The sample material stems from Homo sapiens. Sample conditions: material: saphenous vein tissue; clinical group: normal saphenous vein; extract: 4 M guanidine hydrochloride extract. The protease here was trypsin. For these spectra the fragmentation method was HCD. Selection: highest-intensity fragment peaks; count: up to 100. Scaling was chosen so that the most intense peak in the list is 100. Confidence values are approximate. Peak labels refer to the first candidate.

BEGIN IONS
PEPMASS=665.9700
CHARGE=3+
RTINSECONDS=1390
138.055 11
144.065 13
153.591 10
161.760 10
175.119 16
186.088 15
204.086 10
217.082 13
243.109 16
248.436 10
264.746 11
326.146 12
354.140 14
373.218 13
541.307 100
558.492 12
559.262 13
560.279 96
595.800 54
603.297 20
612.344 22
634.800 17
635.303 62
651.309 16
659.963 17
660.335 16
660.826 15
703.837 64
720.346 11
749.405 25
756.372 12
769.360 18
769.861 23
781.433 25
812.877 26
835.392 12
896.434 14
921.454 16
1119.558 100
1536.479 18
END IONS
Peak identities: y1 175.119, y3 373.218, y5 541.307, y6 612.344, y7 749.405, y9 921.454, y11 1119.558, y11^2+ 560.279, y12^2+ 595.800, y14^2+ 703.837, y15^2+ 769.360, y16^2+ 812.877, b3 186.088, b4 243.109, y13-H2O^2+ 651.309, b5-NH3 354.140, p-NH3^3+ 659.963, internal SE 217.082, y15^2+ iso1 769.861
Ranking: {"GAGGQSMSEAPTGDHAPAPTR via the M+1 peak": 0.85, "none of these": 0.15}
Molecular formula: C80H127N27O31S; Monoisotopic mass: 1993.8912 Da; Intensity explained: 67%; Taxon: Homo sapiens; Residues the ladder does not order: G1-G3, S8-E9, P11-T12, G13-D14, P17-A18, P19-T20